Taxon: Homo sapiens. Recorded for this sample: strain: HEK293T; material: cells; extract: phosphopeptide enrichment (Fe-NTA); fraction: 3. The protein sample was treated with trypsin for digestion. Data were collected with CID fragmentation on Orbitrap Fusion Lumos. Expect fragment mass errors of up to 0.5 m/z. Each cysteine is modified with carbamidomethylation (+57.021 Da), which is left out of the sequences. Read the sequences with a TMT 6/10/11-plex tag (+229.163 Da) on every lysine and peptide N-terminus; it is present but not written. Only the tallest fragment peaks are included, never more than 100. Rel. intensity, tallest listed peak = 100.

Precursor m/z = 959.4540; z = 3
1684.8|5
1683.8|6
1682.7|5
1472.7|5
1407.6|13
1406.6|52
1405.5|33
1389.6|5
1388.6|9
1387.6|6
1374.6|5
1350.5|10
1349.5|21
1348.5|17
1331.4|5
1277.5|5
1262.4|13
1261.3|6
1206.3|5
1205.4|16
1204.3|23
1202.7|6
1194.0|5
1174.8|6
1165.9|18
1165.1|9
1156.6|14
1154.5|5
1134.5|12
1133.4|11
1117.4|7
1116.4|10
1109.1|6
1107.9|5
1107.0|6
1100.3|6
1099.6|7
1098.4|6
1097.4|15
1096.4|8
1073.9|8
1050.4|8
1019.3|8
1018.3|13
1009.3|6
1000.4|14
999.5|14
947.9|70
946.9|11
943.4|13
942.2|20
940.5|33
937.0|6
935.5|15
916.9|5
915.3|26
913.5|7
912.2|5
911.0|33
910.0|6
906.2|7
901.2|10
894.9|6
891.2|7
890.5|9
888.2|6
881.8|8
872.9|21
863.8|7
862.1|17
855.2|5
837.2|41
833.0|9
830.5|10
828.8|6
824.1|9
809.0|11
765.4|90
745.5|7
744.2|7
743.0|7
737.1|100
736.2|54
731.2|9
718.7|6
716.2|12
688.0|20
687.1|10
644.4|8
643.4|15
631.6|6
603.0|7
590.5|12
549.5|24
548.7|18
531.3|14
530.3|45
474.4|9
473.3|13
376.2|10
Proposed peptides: {"DEEQSEADAGSGPPT(ph)PGPTTLGPK": "99%"}
Matched intensity: 40%
Bonds covered: 15 of 23
From protein: Helicase SRCAP (SRCAP, Q6ZRS2)
Protein positions: 558-581
Taxon: Homo sapiens
Measured neutral mass: 2875.340 Da
Residues the ladder does not order: D1-Q4, S5-A7, G17-T20
Peak assignments:
y1 +K: 376.2
y2 +P: 473.3
y3 +G: 530.3
y4 +L: 643.4
y8: 999.5
y9 +P: 1096.4
y9^2+: 548.7
y10 +T(ph): 1277.5
y11 +P: 1374.6
y12^2+ +P: 736.2
y13^2+ +G: 765.4
y15^2+ +GS: 837.2
y16^2+ +A: 872.9
b4: 731.2
b7 +SEA: 1018.3
b8 +D: 1133.4
b9 +A: 1204.3
b10 +G: 1261.3
b11 +S: 1348.5
b12 +G: 1405.5
y10-98^2+: 590.5
b7-18: 1000.4
b8-17: 1116.4
b11-17: 1331.4
b12-18: 1387.6
b15-98: 1682.7
b15-18^2+: 881.8
b16-98^2+: 890.5
b21-18^2+: 1165.1
y3 isotope: 531.3
y4 isotope: 644.4
b7 isotope: 1019.3
b9 isotope: 1205.4
b15-98 isotope: 1683.8